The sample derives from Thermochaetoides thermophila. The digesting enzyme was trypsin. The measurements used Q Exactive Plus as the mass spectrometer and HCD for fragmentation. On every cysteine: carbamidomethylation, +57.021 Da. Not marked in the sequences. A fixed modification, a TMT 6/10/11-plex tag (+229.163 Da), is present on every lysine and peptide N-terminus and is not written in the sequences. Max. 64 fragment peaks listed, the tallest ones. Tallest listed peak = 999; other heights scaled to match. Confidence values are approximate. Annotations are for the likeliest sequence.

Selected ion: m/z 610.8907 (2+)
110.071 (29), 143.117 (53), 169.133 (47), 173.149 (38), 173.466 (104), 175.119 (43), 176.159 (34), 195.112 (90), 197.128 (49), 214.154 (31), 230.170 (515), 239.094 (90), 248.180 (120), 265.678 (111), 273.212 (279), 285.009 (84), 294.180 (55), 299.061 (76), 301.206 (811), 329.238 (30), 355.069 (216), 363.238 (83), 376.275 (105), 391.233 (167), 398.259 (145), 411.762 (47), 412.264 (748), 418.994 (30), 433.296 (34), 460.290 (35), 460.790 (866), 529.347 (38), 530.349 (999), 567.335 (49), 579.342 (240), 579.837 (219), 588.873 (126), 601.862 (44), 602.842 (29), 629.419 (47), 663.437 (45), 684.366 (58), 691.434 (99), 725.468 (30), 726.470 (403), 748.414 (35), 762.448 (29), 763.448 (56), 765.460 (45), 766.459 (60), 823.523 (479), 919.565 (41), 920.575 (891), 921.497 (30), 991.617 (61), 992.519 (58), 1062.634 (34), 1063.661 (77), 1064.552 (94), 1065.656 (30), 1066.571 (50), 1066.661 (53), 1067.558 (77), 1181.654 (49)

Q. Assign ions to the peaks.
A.
376.275 → y1
433.296 → y2
530.349 → y3
629.419 → y4
726.470 → y5
823.523 → y6
412.264 → y6^2
920.575 → y7
460.790 → y7^2
301.206 → b1
398.259 → b2
691.434 → b5
273.212 → a1
663.437 → a5
169.133 → internal-PV-CO
195.112 → internal-PP
197.128 → internal-PV
294.180 → internal-PPV
391.233 → internal-PPPV
230.170 → whole tag

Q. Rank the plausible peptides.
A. APPPVPGK
Est. probability: 99%